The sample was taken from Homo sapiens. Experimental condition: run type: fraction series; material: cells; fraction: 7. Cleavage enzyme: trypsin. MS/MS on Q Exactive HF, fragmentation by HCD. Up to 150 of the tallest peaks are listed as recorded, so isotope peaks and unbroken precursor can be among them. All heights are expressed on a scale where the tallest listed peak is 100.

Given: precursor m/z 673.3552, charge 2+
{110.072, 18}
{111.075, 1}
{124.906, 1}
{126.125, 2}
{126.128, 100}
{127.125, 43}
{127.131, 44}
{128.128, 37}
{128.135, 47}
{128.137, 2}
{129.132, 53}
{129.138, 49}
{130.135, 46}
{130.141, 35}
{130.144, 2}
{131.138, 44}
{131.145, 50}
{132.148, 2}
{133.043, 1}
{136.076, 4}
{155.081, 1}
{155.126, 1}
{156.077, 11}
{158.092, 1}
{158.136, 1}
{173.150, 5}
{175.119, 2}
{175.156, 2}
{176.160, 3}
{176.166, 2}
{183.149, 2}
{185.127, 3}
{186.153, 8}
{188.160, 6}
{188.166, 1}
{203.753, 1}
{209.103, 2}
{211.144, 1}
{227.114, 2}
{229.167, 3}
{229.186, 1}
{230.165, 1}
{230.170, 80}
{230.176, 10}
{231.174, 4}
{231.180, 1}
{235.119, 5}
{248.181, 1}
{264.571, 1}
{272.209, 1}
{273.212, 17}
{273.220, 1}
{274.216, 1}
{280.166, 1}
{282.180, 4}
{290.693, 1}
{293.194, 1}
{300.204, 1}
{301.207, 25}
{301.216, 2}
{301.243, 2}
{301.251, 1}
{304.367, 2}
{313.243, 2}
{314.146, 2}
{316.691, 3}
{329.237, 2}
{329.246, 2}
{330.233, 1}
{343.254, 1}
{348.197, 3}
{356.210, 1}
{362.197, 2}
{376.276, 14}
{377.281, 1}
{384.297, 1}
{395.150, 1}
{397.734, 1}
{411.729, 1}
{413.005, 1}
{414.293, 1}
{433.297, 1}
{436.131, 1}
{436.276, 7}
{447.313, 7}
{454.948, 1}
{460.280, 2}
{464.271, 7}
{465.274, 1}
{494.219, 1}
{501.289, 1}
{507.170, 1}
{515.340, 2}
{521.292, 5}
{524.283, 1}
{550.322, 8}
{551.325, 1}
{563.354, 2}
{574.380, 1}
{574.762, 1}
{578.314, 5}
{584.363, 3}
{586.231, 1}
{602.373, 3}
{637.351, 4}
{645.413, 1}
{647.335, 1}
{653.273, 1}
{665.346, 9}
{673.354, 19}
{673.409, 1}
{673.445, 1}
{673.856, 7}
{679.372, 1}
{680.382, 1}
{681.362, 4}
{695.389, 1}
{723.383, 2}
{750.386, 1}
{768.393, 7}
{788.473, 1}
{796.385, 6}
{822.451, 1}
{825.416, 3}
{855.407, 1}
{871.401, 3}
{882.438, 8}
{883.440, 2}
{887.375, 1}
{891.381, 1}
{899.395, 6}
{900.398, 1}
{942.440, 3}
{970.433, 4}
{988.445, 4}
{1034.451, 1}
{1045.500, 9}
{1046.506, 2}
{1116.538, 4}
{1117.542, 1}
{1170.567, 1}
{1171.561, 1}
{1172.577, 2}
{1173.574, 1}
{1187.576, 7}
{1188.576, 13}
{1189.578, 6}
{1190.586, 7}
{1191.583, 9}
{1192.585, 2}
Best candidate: [+229.1629]-AYGGSMCAK[+229.1629], confident, 99%
Mass error: +1.7 ppm | Explained intensity: 78% | Bond coverage: 8 of 8 | Protein match: Large ribosomal subunit protein eL34 (RPL34, P49207) | Location: 77-85 | Protein's organism: Homo sapiens | Precursor neutral mass: 1344.696 Da
Peaks accounted for:
* 126.125 = reporter
* 126.128 = reporter
* 127.125 = reporter
* 127.131 = reporter
* 128.128 = reporter
* 128.135 = reporter
* 128.137 = reporter
* 129.132 = reporter
* 129.138 = reporter
* 130.135 = reporter
* 130.141 = reporter
* 130.144 = reporter
* 131.138 = reporter
* 131.145 = reporter
* 132.148 = reporter M+1
* 136.076 = imm. Y
* 230.170 = tag ion
* 231.174 = tag ion M+1
* 273.212 = a1
* 274.216 = a1 M+1
* 301.207 = b1
* 376.276 = y1
* 377.281 = y1 M+1
* 436.276 = a2
* 447.313 = y2
* 464.271 = b2
* 465.274 = b2 M+1
* 521.292 = b3
* 550.322 = y3
* 551.325 = y3 M+1
* 578.314 = b4
* 637.351 = a5
* 647.335 = b5-18
* 665.346 = b5
* 673.354 = precursor^2
* 673.856 = precursor^2 M+1
* 681.362 = y4
* 750.386 = y5-18
* 768.393 = y5
* 796.385 = b6
* 825.416 = y6
* 871.401 = a7
* 882.438 = y7
* 883.440 = y7 M+1
* 899.395 = b7
* 900.398 = b7 M+1
* 942.440 = a8
* 970.433 = b8
* 1045.500 = y8
* 1046.506 = y8 M+1